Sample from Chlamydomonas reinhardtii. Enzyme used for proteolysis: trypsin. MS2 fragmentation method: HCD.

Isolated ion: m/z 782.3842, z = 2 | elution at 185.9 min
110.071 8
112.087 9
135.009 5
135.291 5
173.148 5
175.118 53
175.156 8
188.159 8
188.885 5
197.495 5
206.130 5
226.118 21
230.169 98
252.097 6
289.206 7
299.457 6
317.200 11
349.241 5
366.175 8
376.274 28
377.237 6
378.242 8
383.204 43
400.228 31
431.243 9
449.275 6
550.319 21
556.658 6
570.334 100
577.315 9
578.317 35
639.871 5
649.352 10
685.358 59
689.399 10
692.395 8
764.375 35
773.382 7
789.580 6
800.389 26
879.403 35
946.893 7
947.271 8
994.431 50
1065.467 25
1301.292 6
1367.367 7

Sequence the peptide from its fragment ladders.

The precursor is at m/z 782.3842, its charge is 2+, and its neutral mass is 1562.754 Da.

y series from the C-terminal end, starting value H2O + H+ (19.018):
y1 175.118: +156.100 = R
y3 400.228: +225.110 = a gap, perhaps P + Q
y5 570.334: +170.106 = a gap, perhaps A + V, or G + L/I
y6 685.358: +115.024 = D
y7 800.389: +115.031 = D
Last y -> MH+ (whole peptide): 763.37 = an unassigned stretch

b fragments, read from the N-terminus, starting with one proton (1.007):
b1 317.200: +316.193 = S with the terminal +229.16
b2 431.243: +114.043 = N
b3 578.317: +147.074 = F
b4 649.352: +71.035 = A
b5 764.375: +115.023 = D
b6 879.403: +115.028 = D
b7 994.431: +115.028 = D
b8 1065.467: +71.036 = A

Given the precursor mass, the b ion at 1065.467 and the y ion at 400.228 break bonds that are 99.07 apart: V

That gives [TMT6plex]-SNFADDDAV{225.110}R; these steps do not settle the rest.

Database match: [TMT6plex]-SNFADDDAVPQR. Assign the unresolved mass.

PQ weighs 225.111, for the gap of 225.110.
The peptide's calculated mass is 1562.753 Da.

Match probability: 99%
Explained peaks:
R-NH3 immonium: 112.09
y1: 175.12
internal-PQ: 226.12
whole tag: 230.17
a1: 289.21
b1: 317.20
y3-NH3: 383.20
y3: 400.23
b2: 431.24
a3: 550.32
y5: 570.33
b3: 578.32
b4: 649.35
y6: 685.36
b5: 764.38
precursor-H2O^2: 773.38
y7: 800.39
b6: 879.40
b7: 994.43
b8: 1065.47